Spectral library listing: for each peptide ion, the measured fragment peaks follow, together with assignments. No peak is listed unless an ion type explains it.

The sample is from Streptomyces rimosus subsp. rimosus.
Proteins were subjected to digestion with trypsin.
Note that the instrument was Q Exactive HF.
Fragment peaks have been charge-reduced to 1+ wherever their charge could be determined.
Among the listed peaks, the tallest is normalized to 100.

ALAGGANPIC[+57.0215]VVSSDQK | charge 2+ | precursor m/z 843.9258
129.103	21	y1-H2O
147.113	15	y1
157.134	25	a2
185.129	28	b2
186.087	14	int(AGG)
257.125	15	int(AGGA)
257.160	8	y2-H2O
258.145	16	y2-NH3
275.169	12	y2
325.188	15	int(NPI)
441.246	9	b6
470.240	9	int(PIC[+57.0215]V)
538.262	11	b7-NH3
564.260	41	y5
566.789	14	y10^2+
569.311	10	int(PIC[+57.0215]VV)
663.334	26	y6
762.391	8	y7
834.914	12	precursor-H2O^2+
922.427	41	y8
1035.502	8	y9
1132.569	100	y10
1246.611	23	y11
1431.685	15	y14
Posterior probability: 99%

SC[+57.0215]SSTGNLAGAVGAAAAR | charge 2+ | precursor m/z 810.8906
175.120	26	y1
246.157	7	y2
248.071	30	b2
317.091	8	b3-H2O
317.195	6	y3
335.101	6	b3
388.231	10	y4
516.291	32	y6
615.363	19	y7
686.396	10	y8
743.417	100	y9
814.456	81	y10
927.537	38	y11
1041.589	16	y12
1098.606	46	y13
1199.650	12	y14
1286.687	6	y15
1373.718	26	y16
Posterior probability: 99%

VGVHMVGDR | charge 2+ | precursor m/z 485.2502
72.082	50	imm(V)
104.053	3	imm(M)
110.072	58	imm(H)
112.088	7	imm(R-NH3)
129.103	16	a2
157.097	8	b2
158.093	8	y1-NH3
175.120	59	y1
237.135	5	int(VH)
241.113	2	int(HM-CO)
269.106	10	int(HM)
294.156	4	int(GVH)
347.168	9	y3
365.230	7	a4
393.226	8	b4
407.209	4	y7^2+
425.199	3	int(GVHM)
446.237	30	y4
524.267	4	b5
577.278	53	y5
714.337	100	y6
870.427	25	y8
Posterior probability: 99%

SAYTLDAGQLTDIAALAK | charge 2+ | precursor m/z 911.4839
129.103	21	y1-H2O
136.076	100	imm(Y)
147.113	21	y1
159.076	16	b2
218.150	14	y2
322.140	23	b3
330.166	14	int(TLD)
331.234	13	y3
402.272	15	y4
405.178	43	b4-H2O
423.188	20	b4
518.265	19	b5-H2O
586.396	13	y6
802.471	30	y8
915.556	28	y9
1100.627	70	y11
1171.678	25	y12
1286.694	58	y13
1399.795	17	y14
1500.813	13	y15
Posterior probability: 99%